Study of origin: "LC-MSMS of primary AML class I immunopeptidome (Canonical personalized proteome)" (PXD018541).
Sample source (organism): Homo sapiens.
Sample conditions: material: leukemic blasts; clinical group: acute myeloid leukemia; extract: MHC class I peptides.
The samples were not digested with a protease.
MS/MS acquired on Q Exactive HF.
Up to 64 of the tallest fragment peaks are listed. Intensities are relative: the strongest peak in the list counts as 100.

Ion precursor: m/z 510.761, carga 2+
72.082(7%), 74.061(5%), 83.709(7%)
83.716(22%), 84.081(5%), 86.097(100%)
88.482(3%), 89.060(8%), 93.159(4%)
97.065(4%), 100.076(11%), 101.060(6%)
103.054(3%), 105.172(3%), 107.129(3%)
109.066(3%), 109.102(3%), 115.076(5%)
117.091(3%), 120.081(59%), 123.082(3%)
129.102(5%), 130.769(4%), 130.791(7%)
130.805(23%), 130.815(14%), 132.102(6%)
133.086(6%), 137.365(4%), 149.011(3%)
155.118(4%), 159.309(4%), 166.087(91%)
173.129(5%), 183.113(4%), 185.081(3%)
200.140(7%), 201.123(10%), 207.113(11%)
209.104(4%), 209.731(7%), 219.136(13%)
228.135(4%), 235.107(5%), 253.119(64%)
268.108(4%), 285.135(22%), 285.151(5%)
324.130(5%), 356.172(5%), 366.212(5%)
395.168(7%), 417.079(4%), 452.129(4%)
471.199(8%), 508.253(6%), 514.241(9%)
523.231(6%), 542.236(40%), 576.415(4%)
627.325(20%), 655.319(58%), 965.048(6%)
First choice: FHADAILSF - 0.99
Modifications: none; Elemental formula: C49H69N11O13; Monoisotopic mass: 1019.5076 Da; Intensity explained: 65%; Bond coverage: 7 of 8; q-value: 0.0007; Organism: Homo sapiens; Measured neutral mass: 1019.507 Da
Fragment assignments: y1 166.09 | y2 253.12 | b2 285.14 | b3 356.17 | b4 471.20 | b5 542.24 | b6 655.32 | y2-H2O 235.11 | a5 514.24 | a6 627.33 | int. LS-CO 173.13 | int. LS-H2O 183.11 | int. LS 201.12 | int. HA 209.10 | int. HAD 324.13 | int. HADA 395.17 | Imm-L/I 86.10 | Imm-F 120.08